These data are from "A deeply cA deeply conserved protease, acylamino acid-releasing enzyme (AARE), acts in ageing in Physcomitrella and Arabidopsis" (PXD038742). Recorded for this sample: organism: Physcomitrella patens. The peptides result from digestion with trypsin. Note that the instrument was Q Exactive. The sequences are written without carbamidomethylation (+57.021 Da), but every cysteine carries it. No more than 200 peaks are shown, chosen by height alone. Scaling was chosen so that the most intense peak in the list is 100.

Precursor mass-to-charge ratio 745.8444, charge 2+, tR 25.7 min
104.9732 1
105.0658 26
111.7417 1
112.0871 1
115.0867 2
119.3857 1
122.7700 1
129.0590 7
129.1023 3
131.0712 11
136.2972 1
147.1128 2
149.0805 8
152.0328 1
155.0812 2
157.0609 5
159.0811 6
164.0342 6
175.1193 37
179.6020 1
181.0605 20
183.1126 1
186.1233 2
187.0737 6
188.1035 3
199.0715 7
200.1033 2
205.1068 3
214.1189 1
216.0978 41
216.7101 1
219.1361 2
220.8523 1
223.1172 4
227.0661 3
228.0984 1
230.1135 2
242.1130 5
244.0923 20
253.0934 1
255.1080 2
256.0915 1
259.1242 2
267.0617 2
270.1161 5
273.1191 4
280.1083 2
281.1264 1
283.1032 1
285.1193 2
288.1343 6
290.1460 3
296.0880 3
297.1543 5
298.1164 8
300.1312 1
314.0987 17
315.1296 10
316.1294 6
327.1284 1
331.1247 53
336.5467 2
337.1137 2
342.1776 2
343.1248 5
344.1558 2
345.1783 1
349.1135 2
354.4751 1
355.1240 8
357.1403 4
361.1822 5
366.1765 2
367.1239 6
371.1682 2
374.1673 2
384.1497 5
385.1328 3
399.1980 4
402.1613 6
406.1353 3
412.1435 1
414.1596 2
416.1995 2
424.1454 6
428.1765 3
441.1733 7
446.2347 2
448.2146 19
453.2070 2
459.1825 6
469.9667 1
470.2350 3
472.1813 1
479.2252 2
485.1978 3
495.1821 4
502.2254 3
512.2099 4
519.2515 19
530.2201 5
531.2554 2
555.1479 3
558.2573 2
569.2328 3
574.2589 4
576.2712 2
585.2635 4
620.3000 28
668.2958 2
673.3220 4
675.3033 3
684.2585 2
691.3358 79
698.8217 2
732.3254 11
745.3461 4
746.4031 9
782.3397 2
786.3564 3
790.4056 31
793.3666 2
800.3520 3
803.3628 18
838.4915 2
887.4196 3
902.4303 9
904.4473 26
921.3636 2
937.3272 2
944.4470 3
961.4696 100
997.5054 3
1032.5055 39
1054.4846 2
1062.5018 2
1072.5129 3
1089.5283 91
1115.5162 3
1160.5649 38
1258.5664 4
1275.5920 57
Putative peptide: SQDAGAGNVATASADR, firm, 99%
Modifications: none
Calculated mass: 1489.6757 Da
Intensity explained: 69%
Cleavages seen: 14 of 15
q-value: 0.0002
Source protein: Pre-mRNA processing factor 4 (PRP4)-like domain-containing protein (LOC112286895, A0A2K1K2V4)
Protein positions: 289-304
Precursor neutral mass: 1489.674 Da
Stretches of unproven order: S1-Q2
What each peak is: [(175.1193, "y(1)+"), (290.1460, "y(2)+"), (361.1822, "y(3)+"), (448.2146, "y(4)+"), (519.2515, "y(5)+"), (620.3000, "y(6)+"), (691.3358, "y(7)+"), (790.4056, "y(8)+"), (904.4473, "y(9)+"), (961.4696, "y(10)+"), (1032.5055, "y(11)+"), (1089.5283, "y(12)+"), (1160.5649, "y(13)+"), (1275.5920, "y(14)+"), (216.0978, "b(2)+"), (331.1247, "b(3)+"), (402.1613, "b(4)+"), (459.1825, "b(5)+"), (530.2201, "b(6)+"), (800.3520, "b(9)+"), (273.1191, "y(2)-NH3+"), (344.1558, "y(3)-NH3+"), (502.2254, "y(5)-NH3+"), (673.3220, "y(7)-H2O+"), (887.4196, "y(9)-NH3+"), (944.4470, "y(10)-NH3+"), (1258.5664, "y(14)-NH3+"), (199.0715, "b(2)-NH3+"), (314.0987, "b(3)-NH3+"), (384.1497, "b(4)-H2O+"), (385.1328, "b(4)-NH3+"), (441.1733, "b(5)-H2O+"), (512.2099, "b(6)-H2O+"), (569.2328, "b(7)-H2O+"), (684.2585, "b(8)-NH3+"), (782.3397, "b(9)-H2O+"), (188.1035, "a(2)+"), (374.1673, "a(4)+"), (186.1233, "int NV-CO"), (200.1033, "int AGA"), (214.1189, "int NV"), (230.1135, "int ASA"), (244.0923, "int QD"), (300.1312, "int GAGN"), (315.1296, "int QDA"), (342.1776, "int AGNV"), (112.0871, "imm R-NH3")]